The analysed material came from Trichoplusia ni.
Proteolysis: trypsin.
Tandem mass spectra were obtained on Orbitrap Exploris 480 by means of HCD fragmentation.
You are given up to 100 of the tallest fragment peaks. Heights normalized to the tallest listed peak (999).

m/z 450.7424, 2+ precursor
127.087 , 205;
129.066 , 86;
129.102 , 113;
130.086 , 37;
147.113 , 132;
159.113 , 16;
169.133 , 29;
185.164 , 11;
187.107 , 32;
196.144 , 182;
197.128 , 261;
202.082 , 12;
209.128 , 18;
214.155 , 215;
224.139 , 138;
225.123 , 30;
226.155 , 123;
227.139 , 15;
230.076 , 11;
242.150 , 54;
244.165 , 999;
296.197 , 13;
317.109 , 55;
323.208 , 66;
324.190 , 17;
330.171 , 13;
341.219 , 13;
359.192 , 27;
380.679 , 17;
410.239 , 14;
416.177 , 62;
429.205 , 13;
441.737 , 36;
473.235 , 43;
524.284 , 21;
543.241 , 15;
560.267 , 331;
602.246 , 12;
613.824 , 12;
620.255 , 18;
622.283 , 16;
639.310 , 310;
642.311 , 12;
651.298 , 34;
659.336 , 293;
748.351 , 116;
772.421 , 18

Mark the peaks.
y1-18 = 129.102, y1-17 = 130.086, y1 = 147.113, internal-VS-28 = 159.113, internal-VS = 187.107, internal-SN = 202.082, a2 = 214.155, b2-18 = 224.139, b2-17 = 225.123, y2-18 = 226.155, y2-17 = 227.139, internal-ND = 230.076, b2 = 242.150, y2 = 244.165, internal-SND = 317.109, b3-18 = 323.208, b3-17 = 324.190, y6^2 = 330.171, b3 = 341.219, y3 = 359.192, b4-18 = 410.239, internal-VSND = 416.177, precursor-18^2 = 441.737, y4 = 473.235, b5-18 = 524.284, y5-17 = 543.241, y5 = 560.267, b6-18 = 639.310, y6-17 = 642.311, y6 = 659.336, y7 = 772.421

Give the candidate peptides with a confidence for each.
QIVSNDPK, very high

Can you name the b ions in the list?
b2 and b3.